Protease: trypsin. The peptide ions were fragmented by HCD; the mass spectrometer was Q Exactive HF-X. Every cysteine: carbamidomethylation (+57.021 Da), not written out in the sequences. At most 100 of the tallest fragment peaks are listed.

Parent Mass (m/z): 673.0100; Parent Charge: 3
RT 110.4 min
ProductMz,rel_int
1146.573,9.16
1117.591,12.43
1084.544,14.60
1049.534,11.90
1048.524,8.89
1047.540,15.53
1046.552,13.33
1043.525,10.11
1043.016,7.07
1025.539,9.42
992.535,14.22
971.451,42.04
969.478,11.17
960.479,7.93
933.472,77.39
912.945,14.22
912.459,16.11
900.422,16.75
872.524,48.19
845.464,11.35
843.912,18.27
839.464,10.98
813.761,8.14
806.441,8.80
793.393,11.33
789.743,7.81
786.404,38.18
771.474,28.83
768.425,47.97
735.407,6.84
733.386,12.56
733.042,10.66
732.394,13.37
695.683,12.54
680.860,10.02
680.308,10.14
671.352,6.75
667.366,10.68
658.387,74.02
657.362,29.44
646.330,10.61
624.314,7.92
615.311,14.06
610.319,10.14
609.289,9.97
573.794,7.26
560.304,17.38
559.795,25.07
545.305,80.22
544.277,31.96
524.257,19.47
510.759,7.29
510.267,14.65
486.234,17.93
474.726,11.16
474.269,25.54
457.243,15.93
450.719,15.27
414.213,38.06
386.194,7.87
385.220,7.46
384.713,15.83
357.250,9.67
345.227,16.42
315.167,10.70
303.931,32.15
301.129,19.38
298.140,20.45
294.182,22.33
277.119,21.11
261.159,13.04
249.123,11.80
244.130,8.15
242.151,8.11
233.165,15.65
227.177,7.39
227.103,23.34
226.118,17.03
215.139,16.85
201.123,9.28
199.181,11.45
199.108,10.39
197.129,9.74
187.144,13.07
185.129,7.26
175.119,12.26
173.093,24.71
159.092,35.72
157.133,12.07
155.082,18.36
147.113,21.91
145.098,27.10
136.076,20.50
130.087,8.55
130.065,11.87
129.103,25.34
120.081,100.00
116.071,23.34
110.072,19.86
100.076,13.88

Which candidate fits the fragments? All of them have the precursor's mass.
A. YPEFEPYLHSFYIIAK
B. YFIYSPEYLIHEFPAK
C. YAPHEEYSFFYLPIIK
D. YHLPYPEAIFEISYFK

Option D. How many b and y ions match? 3 for A, 3 for B, 2 for C and 17 for D.

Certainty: 0.99
Identified fragments: 120.081 immonium F | 933.472 y7+ | 971.451 b8+ | 786.404 y6+ | 414.213 b3+ | 544.277 y4+ | 657.362 y5+ | 129.103 y1-H2O+ | 294.182 y2+ | 147.113 y1+ | 136.076 immonium Y | 298.140 int PEA | 110.072 immonium H | 301.129 b2+ | 486.234 b8++ | 900.422 b7+ | 457.243 y3+ | 450.719 b7++ | 1084.544 b9+ | 615.311 y10-NH3++ | 1046.552 y8+ | 1117.591 y9+ | 793.393 y13-H2O++ | 130.087 y1-NH3+ | 386.194 b6++
Probable second peptide in the scan: KEDLVFIFWAPENAPLK (3+), giving 357.250 y3+ | 732.394 b6+ | 768.425 y7+ | 839.464 y8+ | 1025.539 y9+